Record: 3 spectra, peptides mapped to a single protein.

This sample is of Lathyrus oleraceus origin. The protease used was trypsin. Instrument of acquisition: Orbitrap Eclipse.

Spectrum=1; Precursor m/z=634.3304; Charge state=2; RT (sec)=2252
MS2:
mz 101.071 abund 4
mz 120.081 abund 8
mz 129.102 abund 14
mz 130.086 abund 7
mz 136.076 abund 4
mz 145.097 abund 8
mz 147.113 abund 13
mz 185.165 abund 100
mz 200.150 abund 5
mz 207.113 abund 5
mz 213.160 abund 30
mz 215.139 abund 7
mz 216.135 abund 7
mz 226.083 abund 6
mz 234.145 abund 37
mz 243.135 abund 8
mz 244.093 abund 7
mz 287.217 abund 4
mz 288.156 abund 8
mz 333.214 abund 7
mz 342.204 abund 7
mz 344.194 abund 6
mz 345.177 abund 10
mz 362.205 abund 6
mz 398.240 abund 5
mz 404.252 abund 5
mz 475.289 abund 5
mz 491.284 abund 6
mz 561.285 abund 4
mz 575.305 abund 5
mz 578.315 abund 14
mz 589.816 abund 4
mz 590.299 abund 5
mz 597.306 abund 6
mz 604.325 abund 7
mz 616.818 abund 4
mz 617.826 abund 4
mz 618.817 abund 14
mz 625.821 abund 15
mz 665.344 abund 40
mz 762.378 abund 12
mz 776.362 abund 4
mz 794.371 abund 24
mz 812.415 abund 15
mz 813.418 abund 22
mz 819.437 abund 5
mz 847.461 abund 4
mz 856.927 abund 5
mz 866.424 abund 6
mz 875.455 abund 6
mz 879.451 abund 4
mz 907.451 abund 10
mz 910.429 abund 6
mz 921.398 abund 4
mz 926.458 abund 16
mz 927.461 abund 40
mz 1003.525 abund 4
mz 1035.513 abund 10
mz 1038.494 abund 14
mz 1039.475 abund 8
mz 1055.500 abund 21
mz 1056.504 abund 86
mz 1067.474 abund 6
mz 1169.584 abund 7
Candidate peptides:
1) VIENFSSSAVSK, 99%
Peaks accounted for: 147.113 y1 +K | 234.145 y2 +S | 333.214 y3 +V | 404.252 y4 +A | 491.284 y5 +S | 578.315 y6 +S | 665.344 y7 +S | 812.415 y8 +F | 926.458 y9 +N | 1055.500 y10 +E | 213.160 b2 +VI | 342.204 b3 +E | 129.102 y1-H2O | 130.086 y1-NH3 | 216.135 y2-H2O | 561.285 y6-NH3 | 185.165 a2 | 625.821 p-NH3^2 | 215.139 int IE-CO | 226.083 int EN-H2O | 243.135 int IE | 244.093 int EN | 345.177 int SSAV | 120.081 Imm-F

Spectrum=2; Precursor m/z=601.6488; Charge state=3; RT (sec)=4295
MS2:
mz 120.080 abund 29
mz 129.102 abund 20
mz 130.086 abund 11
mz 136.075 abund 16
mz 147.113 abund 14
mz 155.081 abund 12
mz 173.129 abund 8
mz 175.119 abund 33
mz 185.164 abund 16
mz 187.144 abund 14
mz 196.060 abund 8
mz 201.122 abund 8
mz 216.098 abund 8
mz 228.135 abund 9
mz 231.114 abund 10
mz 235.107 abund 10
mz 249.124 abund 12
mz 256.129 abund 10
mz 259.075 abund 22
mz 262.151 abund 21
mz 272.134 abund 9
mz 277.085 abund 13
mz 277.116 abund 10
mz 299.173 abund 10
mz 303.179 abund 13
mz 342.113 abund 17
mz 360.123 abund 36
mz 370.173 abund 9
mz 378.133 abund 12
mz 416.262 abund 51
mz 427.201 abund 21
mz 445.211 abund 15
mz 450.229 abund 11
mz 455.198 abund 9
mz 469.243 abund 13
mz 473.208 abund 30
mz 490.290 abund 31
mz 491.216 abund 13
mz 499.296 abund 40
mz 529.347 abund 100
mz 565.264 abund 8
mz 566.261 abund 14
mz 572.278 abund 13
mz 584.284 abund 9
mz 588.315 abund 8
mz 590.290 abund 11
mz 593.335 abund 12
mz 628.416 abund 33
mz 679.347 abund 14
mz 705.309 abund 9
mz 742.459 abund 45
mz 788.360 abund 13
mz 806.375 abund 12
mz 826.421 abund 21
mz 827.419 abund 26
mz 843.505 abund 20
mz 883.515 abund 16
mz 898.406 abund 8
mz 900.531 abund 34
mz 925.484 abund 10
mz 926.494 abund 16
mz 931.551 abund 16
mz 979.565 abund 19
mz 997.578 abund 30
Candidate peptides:
1) EM[+15.9949]TIVDTPGTNVILQR, 99%
Peaks accounted for: 175.119 y1 +R | 303.179 y2 +Q | 416.262 y3 +L | 529.347 y4 +I | 628.416 y5 +V | 742.459 y6 +N | 843.505 y7 +T | 900.531 y8 +G | 997.578 y9 +P | 499.296 y9^2 | 277.085 b2 +EM[+15.9949] | 378.133 b3 +T | 491.216 b4 +I | 590.290 b5 +V | 705.309 b6 +D | 806.375 b7 +T | 883.515 y8-NH3 | 979.565 y9-H2O | 490.290 y9-H2O^2 | 259.075 b2-H2O | 360.123 b3-H2O | 473.208 b4-H2O | 572.278 b5-H2O | 788.360 b7-H2O | 155.081 int PG | 216.098 int TN | 256.129 int TPG | 370.173 int PGTN | 469.243 int PGTNV

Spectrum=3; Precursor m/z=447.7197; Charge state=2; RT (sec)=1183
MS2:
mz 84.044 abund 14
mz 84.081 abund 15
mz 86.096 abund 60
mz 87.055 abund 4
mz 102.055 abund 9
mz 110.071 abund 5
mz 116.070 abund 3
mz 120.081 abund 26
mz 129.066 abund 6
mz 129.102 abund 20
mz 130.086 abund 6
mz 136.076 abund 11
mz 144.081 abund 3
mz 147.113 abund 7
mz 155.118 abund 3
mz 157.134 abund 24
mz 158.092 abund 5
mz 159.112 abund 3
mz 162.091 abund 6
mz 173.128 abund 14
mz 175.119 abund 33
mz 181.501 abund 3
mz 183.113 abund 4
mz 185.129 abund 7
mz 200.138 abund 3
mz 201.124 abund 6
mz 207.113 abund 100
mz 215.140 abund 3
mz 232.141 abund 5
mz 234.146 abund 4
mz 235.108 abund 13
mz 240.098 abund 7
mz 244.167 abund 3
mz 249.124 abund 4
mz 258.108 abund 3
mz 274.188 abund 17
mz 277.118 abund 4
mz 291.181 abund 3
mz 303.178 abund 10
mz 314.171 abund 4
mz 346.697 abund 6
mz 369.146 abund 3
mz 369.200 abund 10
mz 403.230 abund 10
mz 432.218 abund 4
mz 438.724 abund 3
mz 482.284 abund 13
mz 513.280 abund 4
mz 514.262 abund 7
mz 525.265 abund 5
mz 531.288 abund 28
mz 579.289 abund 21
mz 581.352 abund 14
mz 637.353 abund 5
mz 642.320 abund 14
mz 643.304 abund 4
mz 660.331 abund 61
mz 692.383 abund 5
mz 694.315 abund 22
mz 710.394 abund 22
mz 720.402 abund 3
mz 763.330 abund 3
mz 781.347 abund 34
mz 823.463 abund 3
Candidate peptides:
1) SFEQEVR, 95%
Peaks accounted for: 175.119 y1 +R | 274.188 y2 +V | 403.230 y3 +E | 531.288 y4 +Q | 660.331 y5 +E | 235.108 b2 +SF | 158.092 y1-NH3 | 513.280 y4-H2O | 514.262 y4-NH3 | 642.320 y5-H2O | 643.304 y5-NH3 | 207.113 a2 | 240.098 int EQ-H2O | 249.124 int FE-CO | 258.108 int EQ | 277.118 int FE | 84.044 Imm-E-H2O | 102.055 Imm-E | 120.081 Imm-F

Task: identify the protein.
G domain-containing protein (KIW84_061688, A0A9D5A791, Pisum sativum).

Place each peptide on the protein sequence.
EMTIVDTPGTNVILQR (456-471), VIENFSSSAVSK (788-799), SFEQEVR (800-806).

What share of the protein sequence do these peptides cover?
Residues covered: 35; residues in the protein: 940; coverage: 4%.